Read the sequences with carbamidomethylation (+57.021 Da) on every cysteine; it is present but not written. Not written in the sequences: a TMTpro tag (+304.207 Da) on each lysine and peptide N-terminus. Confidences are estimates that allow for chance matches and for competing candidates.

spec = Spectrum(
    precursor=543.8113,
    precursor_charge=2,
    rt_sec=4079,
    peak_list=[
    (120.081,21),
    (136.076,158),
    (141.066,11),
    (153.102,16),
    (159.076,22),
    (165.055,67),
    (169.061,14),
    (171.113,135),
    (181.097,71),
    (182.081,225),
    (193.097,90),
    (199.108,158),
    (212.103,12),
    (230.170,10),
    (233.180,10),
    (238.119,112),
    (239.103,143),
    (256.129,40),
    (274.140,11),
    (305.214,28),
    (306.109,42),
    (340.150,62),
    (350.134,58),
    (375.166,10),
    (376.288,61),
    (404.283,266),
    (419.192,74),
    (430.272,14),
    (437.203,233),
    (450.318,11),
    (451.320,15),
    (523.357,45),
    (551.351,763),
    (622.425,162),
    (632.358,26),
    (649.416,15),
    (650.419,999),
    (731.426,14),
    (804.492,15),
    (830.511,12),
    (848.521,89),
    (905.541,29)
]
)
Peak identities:
mz,ion
120.081,imm F
136.076,imm Y
141.066,int(TG-18)
159.076,int(TG)
171.113,int(PT-28)
181.097,int(PT-18)
182.081,y1
199.108,int(PT)
238.119,int(PTG-18)
239.103,y2
256.129,int(PTG)
305.214,cleaved tag
340.150,y3
376.288,a1
404.283,b1
419.192,y4-18
437.203,y4
523.357,a2
551.351,b2
622.425,a3
650.419,b3
830.511,b5-18
848.521,b5
905.541,b6
Rank 1: VFVPTGY
Probability correct: 99%
Not ruled out: none
PTMs: only the fixed ones; Mass error: -0.1 ppm; Matched intensity: 90%; Cleavages seen: 6 of 6; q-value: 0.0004; Protein match: Epoxide hydrolase 1 (Ephx1, Q9D379); Protein's organism: Mus musculus; Residues whose order the peaks leave open: none

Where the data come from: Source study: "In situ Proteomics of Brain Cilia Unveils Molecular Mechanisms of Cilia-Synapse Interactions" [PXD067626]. Sample origin: Mus musculus. The sample: extract: streptavidin-enriched biotinylated proteins; fraction: fraction 8. Cleavage enzyme: trypsin. Method used for fragmentation: HCD.